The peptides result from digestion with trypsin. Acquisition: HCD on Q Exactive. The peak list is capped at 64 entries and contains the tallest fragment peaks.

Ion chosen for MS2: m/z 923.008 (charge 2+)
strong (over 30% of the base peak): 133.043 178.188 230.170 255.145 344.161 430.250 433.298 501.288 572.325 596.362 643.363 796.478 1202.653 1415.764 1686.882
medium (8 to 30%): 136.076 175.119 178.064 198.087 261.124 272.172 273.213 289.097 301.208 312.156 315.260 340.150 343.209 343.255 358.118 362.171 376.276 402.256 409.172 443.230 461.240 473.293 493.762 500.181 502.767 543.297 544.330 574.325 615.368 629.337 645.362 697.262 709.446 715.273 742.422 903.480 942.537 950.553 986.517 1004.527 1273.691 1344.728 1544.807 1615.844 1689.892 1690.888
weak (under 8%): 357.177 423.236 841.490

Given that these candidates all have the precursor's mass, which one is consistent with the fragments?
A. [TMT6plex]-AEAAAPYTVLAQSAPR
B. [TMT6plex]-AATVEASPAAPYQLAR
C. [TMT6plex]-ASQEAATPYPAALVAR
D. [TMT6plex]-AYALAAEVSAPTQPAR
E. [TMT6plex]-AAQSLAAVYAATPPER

Answer: A
For the b and y ions, the match counts are 19 for A, 4 for B, 3 for C, 6 for D and 3 for E.

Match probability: 0.99
Ions assigned: b5 at 643.363 | b4 at 572.325 | tag ion at 230.170 | y11 at 1202.653 | b3 at 501.288 | b2 at 430.250 | y2-NH3 at 255.145 | b12 at 1415.764 | internal PYT-H2O at 344.161 | y12 at 1273.691 | b1 at 301.208 | a2 at 402.256 | y13 at 1344.728 | a1 at 273.213 | y2 at 272.172 | internal PYT at 362.171 | a3 at 473.293 | y15 at 1544.807 | a4 at 544.330 | y7 at 742.422 | b7 at 903.480 | b8 at 1004.527 | y1 at 175.119 | a5 at 615.368 | b8-H2O at 986.517 | y6 at 629.337 | y3 at 343.209 | internal PYTV at 461.240 | internal PYTVLA at 645.362 | immonium Y at 136.076 | y9 at 942.537 | internal PY at 261.124 | internal PYTVL at 574.325 | y8 at 841.490